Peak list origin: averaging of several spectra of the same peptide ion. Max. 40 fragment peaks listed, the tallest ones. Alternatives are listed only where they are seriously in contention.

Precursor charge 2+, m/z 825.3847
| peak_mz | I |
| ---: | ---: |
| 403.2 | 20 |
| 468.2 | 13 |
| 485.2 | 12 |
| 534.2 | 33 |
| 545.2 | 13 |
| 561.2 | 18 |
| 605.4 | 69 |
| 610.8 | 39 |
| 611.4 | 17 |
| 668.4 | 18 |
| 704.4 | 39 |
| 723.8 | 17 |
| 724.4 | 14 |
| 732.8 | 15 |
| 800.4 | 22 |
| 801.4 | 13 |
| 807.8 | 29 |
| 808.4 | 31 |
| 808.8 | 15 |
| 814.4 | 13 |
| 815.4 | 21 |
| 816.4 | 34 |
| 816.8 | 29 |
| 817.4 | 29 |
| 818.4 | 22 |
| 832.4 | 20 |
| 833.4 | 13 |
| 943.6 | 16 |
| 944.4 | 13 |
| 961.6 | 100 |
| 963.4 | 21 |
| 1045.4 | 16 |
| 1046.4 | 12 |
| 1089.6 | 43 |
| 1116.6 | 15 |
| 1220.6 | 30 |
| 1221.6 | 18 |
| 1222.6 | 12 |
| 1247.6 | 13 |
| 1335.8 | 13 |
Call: GQEDMKEQVAMVER
ID confidence: 0.99
Other contenders: none close
Intensity explained: 68%
Identified fragments:
y3: 403.2
y4: 534.2
y9(2+): 545.2
b5: 561.2
y5: 605.4
y10(2+): 610.8
y11(2+): 668.4
y6: 704.4
y12(2+): 732.8
b7-18: 800.4
b7-18 M+1: 801.4
y7-18: 814.4
y7-17: 815.4
precursor-18(2+): 816.4
y7: 832.4
y7 M+1: 833.4
y8: 961.6
b9: 1045.4
b9 M+1: 1046.4
y9: 1089.6
b10: 1116.6
y10: 1220.6
y10 M+1: 1221.6
b11: 1247.6

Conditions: Sample organism: Danio rerio. The fragmentation method was CID. MS2 resolution: low (0.5 m/z tolerance).